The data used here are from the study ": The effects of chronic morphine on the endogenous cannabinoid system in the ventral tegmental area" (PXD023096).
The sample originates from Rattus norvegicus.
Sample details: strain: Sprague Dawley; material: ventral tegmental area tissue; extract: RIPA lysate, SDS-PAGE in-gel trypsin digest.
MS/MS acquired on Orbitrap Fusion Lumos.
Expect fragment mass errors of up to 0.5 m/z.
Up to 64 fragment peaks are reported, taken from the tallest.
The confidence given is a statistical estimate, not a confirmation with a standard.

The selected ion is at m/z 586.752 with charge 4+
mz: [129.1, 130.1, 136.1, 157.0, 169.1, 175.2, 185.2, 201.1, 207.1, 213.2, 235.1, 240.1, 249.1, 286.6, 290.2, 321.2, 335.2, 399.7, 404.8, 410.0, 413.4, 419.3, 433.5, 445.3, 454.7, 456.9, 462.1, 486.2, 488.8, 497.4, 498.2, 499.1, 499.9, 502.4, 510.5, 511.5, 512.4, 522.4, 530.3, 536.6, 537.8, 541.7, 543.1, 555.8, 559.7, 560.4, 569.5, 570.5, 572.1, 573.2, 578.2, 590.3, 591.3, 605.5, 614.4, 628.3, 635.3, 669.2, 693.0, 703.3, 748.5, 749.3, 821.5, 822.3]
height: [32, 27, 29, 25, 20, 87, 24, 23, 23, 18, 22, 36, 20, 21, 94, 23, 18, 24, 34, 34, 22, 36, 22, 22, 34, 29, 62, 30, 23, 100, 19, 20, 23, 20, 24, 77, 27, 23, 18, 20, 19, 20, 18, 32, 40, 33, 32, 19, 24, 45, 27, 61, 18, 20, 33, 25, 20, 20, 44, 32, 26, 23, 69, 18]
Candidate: S[Phospho]QGDSNPAAIPHAAEDIQGDDR, very likely; SQGDS[Phospho]NPAAIPHAAEDIQGDDR, long shot
Molecular formula: C91H143N30O41P
Calculated mass: 2342.9765 Da
Explained intensity: 25%
From protein: Platelet-activating factor acetylhydrolase IB subunit alpha2 (Pafah1b2, O35264)
Organism: Rattus norvegicus
Measured neutral mass: 2342.979 Da
Order not fixed by the main ion series: S1-N6, P7-P11, A13-D16, G19-D20
Annotation under the best match:
- 175.2: y1
- 290.2: y2
- 462.1: y4
- 590.3: y5
- 703.3: y6
- 669.2: b6
- 559.7: b11++
- 628.3: b12++
- 821.5: b16++
- 591.3: y5 M+1